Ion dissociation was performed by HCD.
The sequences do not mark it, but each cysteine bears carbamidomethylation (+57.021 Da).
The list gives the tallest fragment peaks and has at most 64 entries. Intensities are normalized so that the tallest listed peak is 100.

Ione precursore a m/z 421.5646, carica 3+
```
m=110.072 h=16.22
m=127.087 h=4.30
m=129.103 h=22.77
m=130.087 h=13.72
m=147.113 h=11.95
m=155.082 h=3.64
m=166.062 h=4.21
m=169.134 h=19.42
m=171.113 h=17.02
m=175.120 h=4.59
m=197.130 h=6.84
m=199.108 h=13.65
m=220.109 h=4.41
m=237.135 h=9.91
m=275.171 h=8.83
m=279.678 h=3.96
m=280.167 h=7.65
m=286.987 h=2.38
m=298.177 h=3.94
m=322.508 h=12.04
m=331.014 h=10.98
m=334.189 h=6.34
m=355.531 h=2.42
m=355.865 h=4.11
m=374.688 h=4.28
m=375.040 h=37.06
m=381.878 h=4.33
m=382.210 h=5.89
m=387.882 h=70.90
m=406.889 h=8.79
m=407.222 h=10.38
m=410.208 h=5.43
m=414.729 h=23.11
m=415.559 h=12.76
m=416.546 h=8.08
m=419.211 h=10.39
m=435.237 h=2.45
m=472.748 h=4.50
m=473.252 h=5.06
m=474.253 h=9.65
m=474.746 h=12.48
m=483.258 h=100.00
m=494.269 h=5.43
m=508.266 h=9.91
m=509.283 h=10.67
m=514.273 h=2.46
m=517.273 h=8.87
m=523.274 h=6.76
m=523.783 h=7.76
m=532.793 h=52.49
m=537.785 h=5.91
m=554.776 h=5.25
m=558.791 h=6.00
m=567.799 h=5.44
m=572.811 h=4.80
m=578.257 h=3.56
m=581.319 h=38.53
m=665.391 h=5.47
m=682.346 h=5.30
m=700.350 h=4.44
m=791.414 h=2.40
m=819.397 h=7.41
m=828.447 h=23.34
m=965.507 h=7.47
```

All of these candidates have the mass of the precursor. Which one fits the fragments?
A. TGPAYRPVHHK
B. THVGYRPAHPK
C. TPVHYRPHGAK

Which one? C, TPVHYRPHGAK.

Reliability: secure
Peak identities:
- 483.258: y8++
- 387.882: y10+++
- 532.793: y9++
- 581.319: y10++
- 828.447: y7
- 414.729: y7++
- 129.103: y1-H2O
- 169.134: PV-CO internal
- 171.113: a2
- 110.072: imm. H
- 130.087: y1-NH3
- 199.108: b2
- 415.559: p-H2O+++
- 474.746: y8-NH3++
- 322.508: y8+++
- 147.113: y1
- 509.283: y5
- 237.135: VH internal
- 275.171: y3
- 280.167: b3-H2O
- 965.507: y8
- 197.130: PV internal
- 523.274: b9++
- 334.189: PVH internal
- 558.791: b10++
- 665.391: y6
- 572.811: y10-NH3++
- 298.177: b3
- 514.273: b9-H2O++
- 435.237: b4
- 355.531: y9+++